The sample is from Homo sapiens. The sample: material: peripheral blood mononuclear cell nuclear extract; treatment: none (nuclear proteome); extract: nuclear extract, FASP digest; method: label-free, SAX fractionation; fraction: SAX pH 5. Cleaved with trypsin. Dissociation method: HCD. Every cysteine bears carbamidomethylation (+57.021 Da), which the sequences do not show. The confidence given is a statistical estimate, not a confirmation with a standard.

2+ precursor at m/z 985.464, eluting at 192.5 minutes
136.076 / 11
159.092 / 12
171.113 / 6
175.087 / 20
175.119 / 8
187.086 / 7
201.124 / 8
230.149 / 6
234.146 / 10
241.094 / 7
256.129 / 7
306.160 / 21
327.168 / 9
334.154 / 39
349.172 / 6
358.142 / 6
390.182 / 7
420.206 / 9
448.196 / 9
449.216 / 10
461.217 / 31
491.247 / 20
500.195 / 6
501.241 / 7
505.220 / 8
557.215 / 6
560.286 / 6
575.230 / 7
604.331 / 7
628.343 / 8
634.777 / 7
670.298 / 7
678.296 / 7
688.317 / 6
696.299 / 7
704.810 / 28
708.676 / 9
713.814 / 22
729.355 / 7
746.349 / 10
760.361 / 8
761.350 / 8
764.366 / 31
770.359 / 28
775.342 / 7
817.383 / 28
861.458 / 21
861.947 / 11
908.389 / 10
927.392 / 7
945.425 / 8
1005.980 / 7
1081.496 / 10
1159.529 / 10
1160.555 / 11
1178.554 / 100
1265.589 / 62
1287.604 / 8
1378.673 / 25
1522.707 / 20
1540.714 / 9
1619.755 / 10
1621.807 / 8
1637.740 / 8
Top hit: FWNGSLSPSMVCLAADSK - near certain, 99%
Mods: only the fixed ones
Molecular formula: C86H132N22O27S2
Theoretical neutral mass: 1968.9074 Da
Backbone bonds with an ion: 13 of 17
Protein: Granzyme M (GZMM, P51124)
Residues: 181-198
Measured neutral mass: 1968.913 Da
Residues the ladder does not order: F1-W2, S9-V11, S17-K18
Ion assignments:
y2	234.146
y3	349.172
y4	420.206
y5	491.247
y6	604.331
y7	764.366
y10	1081.496
y11	1178.554
y12	1265.589
y13	1378.673
y15	1522.707
b2	334.154
b3	448.196
b4	505.220
y7-H2O	746.349
y11-H2O	1160.555
y16-NH3	1619.755
b5-NH3	575.230
b6-NH3	688.317
b7-NH3	775.342
a2	306.160
int. SL	201.124
Imm-W	159.092